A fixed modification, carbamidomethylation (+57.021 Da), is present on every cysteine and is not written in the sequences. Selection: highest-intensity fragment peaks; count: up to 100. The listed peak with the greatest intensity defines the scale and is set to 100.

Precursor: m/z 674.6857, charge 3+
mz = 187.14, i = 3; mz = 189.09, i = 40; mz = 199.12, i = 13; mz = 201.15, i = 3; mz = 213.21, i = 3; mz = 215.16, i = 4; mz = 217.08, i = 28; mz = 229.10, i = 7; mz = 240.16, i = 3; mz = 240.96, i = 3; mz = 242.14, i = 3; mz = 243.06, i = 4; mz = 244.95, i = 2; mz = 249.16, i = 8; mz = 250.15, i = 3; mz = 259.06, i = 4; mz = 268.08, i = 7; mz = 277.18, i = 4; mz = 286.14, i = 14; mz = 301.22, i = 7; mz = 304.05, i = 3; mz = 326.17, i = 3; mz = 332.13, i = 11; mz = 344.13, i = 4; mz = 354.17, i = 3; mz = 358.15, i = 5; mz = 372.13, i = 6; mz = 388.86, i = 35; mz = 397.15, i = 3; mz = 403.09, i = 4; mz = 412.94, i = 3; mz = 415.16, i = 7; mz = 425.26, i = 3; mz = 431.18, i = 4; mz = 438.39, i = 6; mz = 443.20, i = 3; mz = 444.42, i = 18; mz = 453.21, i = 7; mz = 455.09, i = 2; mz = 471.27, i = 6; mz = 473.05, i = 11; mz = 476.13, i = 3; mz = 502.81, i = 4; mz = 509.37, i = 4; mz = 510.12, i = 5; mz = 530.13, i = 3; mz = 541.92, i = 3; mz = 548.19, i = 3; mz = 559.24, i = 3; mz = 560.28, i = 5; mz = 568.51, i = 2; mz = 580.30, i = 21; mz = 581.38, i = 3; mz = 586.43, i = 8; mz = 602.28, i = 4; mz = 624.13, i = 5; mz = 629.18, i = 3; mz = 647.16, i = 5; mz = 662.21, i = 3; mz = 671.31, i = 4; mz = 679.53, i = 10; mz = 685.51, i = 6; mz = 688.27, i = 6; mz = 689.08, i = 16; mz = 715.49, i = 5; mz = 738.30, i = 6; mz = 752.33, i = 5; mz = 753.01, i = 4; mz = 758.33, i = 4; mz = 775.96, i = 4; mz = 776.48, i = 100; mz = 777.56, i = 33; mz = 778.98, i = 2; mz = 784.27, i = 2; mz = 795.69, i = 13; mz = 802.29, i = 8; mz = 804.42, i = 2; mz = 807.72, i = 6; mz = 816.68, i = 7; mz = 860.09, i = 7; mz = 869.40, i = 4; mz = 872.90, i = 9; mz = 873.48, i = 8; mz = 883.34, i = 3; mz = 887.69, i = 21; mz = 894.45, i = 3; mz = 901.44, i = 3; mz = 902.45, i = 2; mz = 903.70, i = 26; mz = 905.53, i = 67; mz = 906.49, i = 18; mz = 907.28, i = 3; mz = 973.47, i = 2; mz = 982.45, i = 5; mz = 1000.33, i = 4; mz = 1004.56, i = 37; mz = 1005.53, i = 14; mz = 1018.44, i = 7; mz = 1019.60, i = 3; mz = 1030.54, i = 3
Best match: ERIETFELTQKLQ[Deamidated]EEK
Est. probability: 40%
Other possibilities: ERIETFELTQ[Deamidated]KLQEEK - 30%
Localization is not certain.
Precursor neutral mass: 2021.035 Da
Assignments for the leading candidate: b2 = 286.14, b6^2 = 388.86, y8^2 = 502.81, b11-18^2 = 679.53, b6 = 776.48, b6 M+1 = 777.56, y7 = 903.70, b7 = 905.53, b7 M+1 = 906.49, y8 = 1004.56, y8 M+1 = 1005.53

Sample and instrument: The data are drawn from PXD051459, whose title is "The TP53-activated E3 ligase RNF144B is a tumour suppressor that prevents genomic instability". Derived from Mus musculus. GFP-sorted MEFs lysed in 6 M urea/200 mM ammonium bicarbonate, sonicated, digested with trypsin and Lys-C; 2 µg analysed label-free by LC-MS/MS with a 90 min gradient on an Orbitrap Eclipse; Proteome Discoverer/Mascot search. Conditions of this sample: material: oncogene-expressing (E1A, HRas G12V) mouse embryonic fibroblasts; genotype: control shRNA (Renilla); medium: DMEM with 10% FBS. The digest was prepared with trypsin. Fragmentation: HCD; instrument: Orbitrap Eclipse. The fragment scans are low resolution (about ±0.5 m/z).